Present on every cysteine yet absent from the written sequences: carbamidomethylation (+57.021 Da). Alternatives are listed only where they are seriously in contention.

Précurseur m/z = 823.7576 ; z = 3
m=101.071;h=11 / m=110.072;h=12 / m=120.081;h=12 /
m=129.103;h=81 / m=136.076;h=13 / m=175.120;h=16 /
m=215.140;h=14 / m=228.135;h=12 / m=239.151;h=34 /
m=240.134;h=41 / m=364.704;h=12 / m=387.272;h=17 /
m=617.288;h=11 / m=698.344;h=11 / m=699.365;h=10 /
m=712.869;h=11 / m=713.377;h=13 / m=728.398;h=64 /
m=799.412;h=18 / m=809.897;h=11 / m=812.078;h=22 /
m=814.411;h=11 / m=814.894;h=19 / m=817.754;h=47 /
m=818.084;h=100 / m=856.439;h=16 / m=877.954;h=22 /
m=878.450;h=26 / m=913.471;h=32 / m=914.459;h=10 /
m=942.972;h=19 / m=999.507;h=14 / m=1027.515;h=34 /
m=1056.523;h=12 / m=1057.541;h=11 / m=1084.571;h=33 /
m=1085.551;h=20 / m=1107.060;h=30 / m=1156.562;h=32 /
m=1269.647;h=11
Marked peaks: y1 = 175.120, y3 = 387.272, y6 = 728.398, y6 2+ = 364.704, y8 = 856.439, y9 = 913.471, y10 = 1027.515, y11 = 1156.562, y12 = 1269.647, y13 2+ = 699.365, y17 2+ = 877.954, y20 2+ = 1056.523, y21 2+ = 1107.060, b2-H2O = 239.151, b2-NH3 = 240.134, b6-NH3 = 698.344, b13-H2O 2+ = 712.869, b13-NH3 2+ = 713.377, a1 = 101.071, p-H2O 3+ = 817.754, p-NH3 3+ = 818.084, y17 2+ iso1 = 878.450
Proposed sequence: QKTDLEGTAQKLENGGAPEDVLR
Confidence: confident
Alternative assignments: none found
Monoisotopic mass: 2468.2507 Da
Precursor error: +0.1 ppm
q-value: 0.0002
Measured neutral mass: 2468.251 Da
Order not fixed by the main ion series: Q1-K2, D4-E6, G7-Q10, G16-A17, P18-D20, V21-L22

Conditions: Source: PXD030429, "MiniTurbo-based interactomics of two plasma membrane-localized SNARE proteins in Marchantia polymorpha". The sample was obtained from Marchantia polymorpha. The proteins underwent trypsin digestion. Mass spectrometer: Q Exactive. Fragmentation method: HCD.